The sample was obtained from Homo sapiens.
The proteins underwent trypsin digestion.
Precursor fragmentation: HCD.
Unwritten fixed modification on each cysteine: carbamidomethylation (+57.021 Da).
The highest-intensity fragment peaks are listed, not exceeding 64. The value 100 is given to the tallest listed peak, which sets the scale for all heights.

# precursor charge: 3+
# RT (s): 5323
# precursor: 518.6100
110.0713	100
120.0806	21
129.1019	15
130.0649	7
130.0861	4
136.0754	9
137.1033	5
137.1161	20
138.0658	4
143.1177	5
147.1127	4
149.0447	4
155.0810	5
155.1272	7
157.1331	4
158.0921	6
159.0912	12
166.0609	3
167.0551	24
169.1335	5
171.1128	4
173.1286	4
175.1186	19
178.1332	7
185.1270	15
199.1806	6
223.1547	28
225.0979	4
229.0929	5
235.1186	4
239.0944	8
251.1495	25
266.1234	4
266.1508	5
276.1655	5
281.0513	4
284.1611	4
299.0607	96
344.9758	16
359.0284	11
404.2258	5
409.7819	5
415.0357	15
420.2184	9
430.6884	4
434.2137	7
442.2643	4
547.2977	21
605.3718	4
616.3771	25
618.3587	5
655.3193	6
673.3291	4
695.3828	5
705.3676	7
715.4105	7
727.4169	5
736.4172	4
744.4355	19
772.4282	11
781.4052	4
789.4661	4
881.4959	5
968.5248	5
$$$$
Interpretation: HLSTFSHQVLQTR (firm)
Error: -1.8 ppm; Explained intensity: 38%; Bonds covered: 8 of 12; Protein: Dual serine/threonine and tyrosine protein kinase (DSTYK, Q6XUX3); Measured neutral mass: 1552.808 Da
Fragment ions:
imm(H) 110.0713
a2+ 223.1547
b2+ 251.1495
y5+ 616.3771
imm(F) 120.0806
y6+ 744.4355
y1+ 175.1186
y1-NH3+ 158.0921
b6-H2O+ 655.3193
y7+ 881.4959
y3+ 404.2258
y2+ 276.1655
y8+ 968.5248
b6+ 673.3291
int VLQT 442.2643